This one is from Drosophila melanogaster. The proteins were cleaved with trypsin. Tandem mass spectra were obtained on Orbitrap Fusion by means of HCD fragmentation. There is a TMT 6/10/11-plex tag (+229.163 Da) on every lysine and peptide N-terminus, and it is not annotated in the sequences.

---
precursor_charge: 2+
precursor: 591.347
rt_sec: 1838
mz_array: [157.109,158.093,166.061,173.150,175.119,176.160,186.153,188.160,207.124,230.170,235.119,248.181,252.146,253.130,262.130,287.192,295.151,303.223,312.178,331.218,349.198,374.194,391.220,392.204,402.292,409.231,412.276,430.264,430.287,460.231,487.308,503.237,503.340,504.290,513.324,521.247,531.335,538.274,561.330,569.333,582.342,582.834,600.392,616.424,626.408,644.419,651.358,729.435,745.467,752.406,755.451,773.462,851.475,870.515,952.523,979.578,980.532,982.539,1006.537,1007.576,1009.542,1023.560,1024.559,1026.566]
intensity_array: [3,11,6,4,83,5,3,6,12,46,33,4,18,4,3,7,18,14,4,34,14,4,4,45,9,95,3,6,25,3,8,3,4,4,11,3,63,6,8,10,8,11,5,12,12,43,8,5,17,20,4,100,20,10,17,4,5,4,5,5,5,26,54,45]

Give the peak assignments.
m/z 175.12: y1
m/z 312.18: y2
m/z 409.23: y3
m/z 538.27: y4
m/z 651.36: y5
m/z 752.41: y6
m/z 851.48: y7
m/z 331.22: b1
m/z 430.29: b2
m/z 531.34: b3
m/z 644.42: b4
m/z 773.46: b5
m/z 870.52: b6
m/z 1007.58: b7
m/z 504.29: b7^2
m/z 157.11: y1-H2O
m/z 158.09: y1-NH3
m/z 295.15: y2-NH3
m/z 391.22: y3-H2O
m/z 392.20: y3-NH3
m/z 521.25: y4-NH3
m/z 412.28: b2-H2O
m/z 513.32: b3-H2O
m/z 626.41: b4-H2O
m/z 755.45: b5-H2O
m/z 303.22: a1
m/z 402.29: a2
m/z 503.34: a3
m/z 616.42: a4
m/z 745.47: a5
m/z 979.58: a7
m/z 582.34: p-H2O^2
m/z 582.83: p-NH3^2
m/z 207.12: internal PH-CO
m/z 235.12: internal PH
m/z 230.17: cleaved tag

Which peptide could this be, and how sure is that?
TVTIEPHR 99%

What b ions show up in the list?
b1, b2, b3, b4, b5, b6 and b7.